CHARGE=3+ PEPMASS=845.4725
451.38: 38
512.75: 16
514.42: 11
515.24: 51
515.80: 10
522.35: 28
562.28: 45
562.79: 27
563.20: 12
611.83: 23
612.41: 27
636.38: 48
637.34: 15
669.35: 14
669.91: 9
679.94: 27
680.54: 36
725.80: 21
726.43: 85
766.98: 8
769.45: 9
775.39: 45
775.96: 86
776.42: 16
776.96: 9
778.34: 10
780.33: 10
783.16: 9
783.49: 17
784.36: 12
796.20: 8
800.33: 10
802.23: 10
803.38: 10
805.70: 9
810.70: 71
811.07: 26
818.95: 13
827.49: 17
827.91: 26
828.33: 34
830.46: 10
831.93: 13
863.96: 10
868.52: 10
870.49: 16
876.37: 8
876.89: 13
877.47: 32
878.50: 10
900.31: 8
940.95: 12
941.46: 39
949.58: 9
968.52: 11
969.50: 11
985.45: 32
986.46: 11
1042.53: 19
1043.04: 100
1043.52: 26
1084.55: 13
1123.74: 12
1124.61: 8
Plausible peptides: {"[+304.2071]-GSDTLVFVVDLVDSFNAK[+304.2071]": "99%"}
PTMs: a TMTpro tag on the N-terminus and a TMTpro tag on K18 | Calculated monoisotopic mass: 2533.3925 Da | Precursor mass error: +1.2 ppm | Backbone bonds with an ion: 12 of 17 | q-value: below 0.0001 | Source protein: peptidylprolyl isomerase (KY5_1441c, A0A291Q428) | Organism: Streptomyces formicae
Assigned peaks:
m/z 1043.04: b17++
m/z 636.38: y3
m/z 775.39: b12++
m/z 451.38: y1
m/z 985.45: y6
m/z 877.47: b6
m/z 522.35: y2
m/z 1043.52: y16++
m/z 611.83: b9++
m/z 725.80: b11++
m/z 783.49: y4
m/z 870.49: y5
m/z 637.34: y3 13C
m/z 669.35: b10++
m/z 1084.55: y7
m/z 968.52: y6-NH3
m/z 986.46: y6 13C
m/z 778.34: b5
m/z 878.50: b6 13C
m/z 876.37: b14++

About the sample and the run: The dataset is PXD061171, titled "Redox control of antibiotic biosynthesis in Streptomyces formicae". The biological source of the sample is Streptomyces formicae. Conditions of this sample: material: whole-cell biomass; medium: SFM agar; time: 5 days growth. Digestion of the proteins employed trypsin. Setup: Orbitrap Eclipse, CID. Low-resolution MS/MS; allow 0.5 m/z on fragment masses.